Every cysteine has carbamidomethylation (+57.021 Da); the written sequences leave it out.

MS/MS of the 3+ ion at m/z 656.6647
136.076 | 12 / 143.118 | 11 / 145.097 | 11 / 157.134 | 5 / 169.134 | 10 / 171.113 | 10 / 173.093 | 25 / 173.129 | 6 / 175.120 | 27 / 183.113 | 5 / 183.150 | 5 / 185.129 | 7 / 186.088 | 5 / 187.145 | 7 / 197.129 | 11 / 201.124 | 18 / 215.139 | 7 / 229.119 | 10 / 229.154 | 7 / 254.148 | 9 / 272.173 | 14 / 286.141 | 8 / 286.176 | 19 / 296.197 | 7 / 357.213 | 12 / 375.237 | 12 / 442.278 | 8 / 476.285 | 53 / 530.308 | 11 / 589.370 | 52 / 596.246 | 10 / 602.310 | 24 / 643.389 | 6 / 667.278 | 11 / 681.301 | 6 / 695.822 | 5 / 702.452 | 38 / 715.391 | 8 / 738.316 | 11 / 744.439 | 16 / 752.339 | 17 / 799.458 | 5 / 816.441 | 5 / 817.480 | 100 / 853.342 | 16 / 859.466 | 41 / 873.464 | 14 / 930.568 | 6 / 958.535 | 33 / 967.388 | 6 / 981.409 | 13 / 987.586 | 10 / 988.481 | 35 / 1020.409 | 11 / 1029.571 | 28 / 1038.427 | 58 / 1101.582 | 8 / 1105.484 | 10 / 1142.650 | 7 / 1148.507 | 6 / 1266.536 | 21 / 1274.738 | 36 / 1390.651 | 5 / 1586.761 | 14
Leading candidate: AGGDTGHAADQGIDLLTTVR
Match confidence: 99%
Modified residues: none; Elemental formula: C81H134N26O31; Calculated monoisotopic mass: 1966.9708 Da; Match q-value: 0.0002; Species: Streptomyces rimosus; Residues the ladder does not order: A1-G3, D4-H7, T18-V19
Assignments:
136.076 | 12 <?> / 143.118 | 11 <internal GI-CO> / 145.097 | 11 <?> / 157.134 | 5 <?> / 169.134 | 10 <?> / 171.113 | 10 <internal GI> / 173.093 | 25 <?> / 173.129 | 6 <internal TV-CO> / 175.120 | 27 <y1> / 183.113 | 5 <internal TV-H2O> / 183.150 | 5 <?> / 185.129 | 7 <?> / 186.088 | 5 <b3> / 187.145 | 7 <internal LT-CO> / 197.129 | 11 <internal LT-H2O> / 201.124 | 18 <internal TV> / 215.139 | 7 <internal LT> / 229.119 | 10 <internal ID> / 229.154 | 7 <?> / 254.148 | 9 <?> / 272.173 | 14 <?> / 286.141 | 8 <internal GID> / 286.176 | 19 <?> / 296.197 | 7 <?> / 357.213 | 12 <?> / 375.237 | 12 <y3> / 442.278 | 8 <?> / 476.285 | 53 <y4> / 530.308 | 11 <?> / 589.370 | 52 <y5> / 596.246 | 10 <b7> / 602.310 | 24 <?> / 643.389 | 6 <?> / 667.278 | 11 <b8> / 681.301 | 6 <?> / 695.822 | 5 <?> / 702.452 | 38 <y6> / 715.391 | 8 <?> / 738.316 | 11 <b9> / 744.439 | 16 <?> / 752.339 | 17 <?> / 799.458 | 5 <?> / 816.441 | 5 <?> / 817.480 | 100 <y7> / 853.342 | 16 <b10> / 859.466 | 41 <?> / 873.464 | 14 <?> / 930.568 | 6 <y8> / 958.535 | 33 <?> / 967.388 | 6 <?> / 981.409 | 13 <b11> / 987.586 | 10 <y9> / 988.481 | 35 <?> / 1020.409 | 11 <b12-H2O> / 1029.571 | 28 <?> / 1038.427 | 58 <b12> / 1101.582 | 8 <?> / 1105.484 | 10 <?> / 1142.650 | 7 <?> / 1148.507 | 6 <?> / 1266.536 | 21 <b14> / 1274.738 | 36 <?> / 1390.651 | 5 <?> / 1586.761 | 14 <?>

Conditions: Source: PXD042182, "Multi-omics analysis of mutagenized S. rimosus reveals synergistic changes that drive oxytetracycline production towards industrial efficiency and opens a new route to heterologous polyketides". Source species: Streptomyces rimosus subsp. rimosus. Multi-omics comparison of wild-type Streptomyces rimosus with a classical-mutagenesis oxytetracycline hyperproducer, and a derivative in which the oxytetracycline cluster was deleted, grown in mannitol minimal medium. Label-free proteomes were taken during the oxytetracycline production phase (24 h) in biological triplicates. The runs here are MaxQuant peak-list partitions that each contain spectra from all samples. Experimental condition: material: cells. Proteins were cut into peptides with trypsin. Mass spectrometer used: Q Exactive HF. Where isotope peaks gave a fragment's charge, it was converted to its singly charged m/z.